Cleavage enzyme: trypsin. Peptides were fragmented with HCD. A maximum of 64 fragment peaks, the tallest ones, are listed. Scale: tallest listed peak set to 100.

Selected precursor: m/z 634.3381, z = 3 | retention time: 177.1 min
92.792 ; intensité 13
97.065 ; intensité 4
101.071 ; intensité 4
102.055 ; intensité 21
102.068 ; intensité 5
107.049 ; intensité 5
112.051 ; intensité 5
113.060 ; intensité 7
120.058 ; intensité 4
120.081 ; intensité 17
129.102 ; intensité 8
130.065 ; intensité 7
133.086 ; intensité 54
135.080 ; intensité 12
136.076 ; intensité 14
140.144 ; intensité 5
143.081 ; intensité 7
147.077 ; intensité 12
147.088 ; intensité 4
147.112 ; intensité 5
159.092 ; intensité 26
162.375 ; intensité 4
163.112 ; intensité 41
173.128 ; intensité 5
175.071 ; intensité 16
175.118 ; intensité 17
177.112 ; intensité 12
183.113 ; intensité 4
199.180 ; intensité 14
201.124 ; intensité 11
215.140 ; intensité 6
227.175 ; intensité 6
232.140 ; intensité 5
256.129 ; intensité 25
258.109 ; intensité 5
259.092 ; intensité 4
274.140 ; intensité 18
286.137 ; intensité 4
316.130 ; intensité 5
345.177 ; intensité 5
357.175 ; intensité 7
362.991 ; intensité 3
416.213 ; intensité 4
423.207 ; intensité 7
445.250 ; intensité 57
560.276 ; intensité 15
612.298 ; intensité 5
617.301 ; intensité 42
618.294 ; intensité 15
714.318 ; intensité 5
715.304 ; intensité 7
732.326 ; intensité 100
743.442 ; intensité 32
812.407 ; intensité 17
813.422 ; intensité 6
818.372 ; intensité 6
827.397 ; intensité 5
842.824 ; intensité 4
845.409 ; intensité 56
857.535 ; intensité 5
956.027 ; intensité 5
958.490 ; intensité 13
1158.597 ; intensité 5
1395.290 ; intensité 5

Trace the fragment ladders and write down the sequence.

The precursor ion (m/z 634.3381, charge 3+) has a neutral mass of 1899.992 Da.

y ladder as read from the C-terminus, with water plus a proton (19.018) as the base:
y1 175.118: +156.100 = R
y2 232.140: +57.022 = G
y? 445.250: +213.110 = a gap consistent with G + R, or N + V
y? 560.276: +115.026 = D
y? 617.301: +57.025 = G
y? 732.326: +115.025 = maybe D
y? 845.409: +113.083 = L/I
y? 958.490: +113.081 = L/I
Last y -> MH+ (whole peptide): 942.51 = a gap that this step does not resolve

Reading the b ions from the N-terminus, with a proton (1.007) as the start:
b2 175.071: +174.064 = maybe S + S
b3 274.140: +99.069 = V
b4 345.177: +71.037 = A
b5 416.213: +71.036 = A

Between the cleavages of b 416.213 and y 958.490, by the precursor mass: 527.30 = a gap that this step does not resolve

Together the steps give [gap 174.064]VAA[gap 527.30]LL[gap 115.025]GD[gap 213.110]GR, with each open stretch written as its mass. L stands for leucine or isoleucine, which have the same mass.

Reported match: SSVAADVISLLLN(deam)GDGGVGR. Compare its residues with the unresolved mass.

The gap of 174.064 is SS, calculated 174.064.
The gap of 527.30 is DVISL, calculated 527.296.
The gap of 115.025 is N(deam), calculated 115.027.
The gap of 213.110 is GGV, calculated 213.111.
The whole peptide comes to 1899.990 Da, against 1899.992 measured.

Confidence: 99%
Ions assigned: {"732.33": "y8", "445.25": "y5", "845.41": "y9", "617.30": "y7", "256.13": "b3-H2O", "274.14": "b3", "812.41": "b9-H2O", "175.12": "y1", "175.07": "b2", "560.28": "y6", "199.18": "internal-LL-CO", "958.49": "y10", "147.08": "a2", "201.12": "internal-IS", "143.08": "internal-AA", "357.18": "internal-VAAD", "423.21": "y9(2+)", "715.30": "y8-NH3", "227.18": "internal-LL", "232.14": "y2", "345.18": "b4", "258.11": "internal-AAD", "173.13": "internal-IS-CO", "714.32": "y8-H2O", "827.40": "y9-H2O", "612.30": "b7-H2O", "416.21": "b5", "286.14": "internal-ADV", "183.11": "internal-IS-H2O"}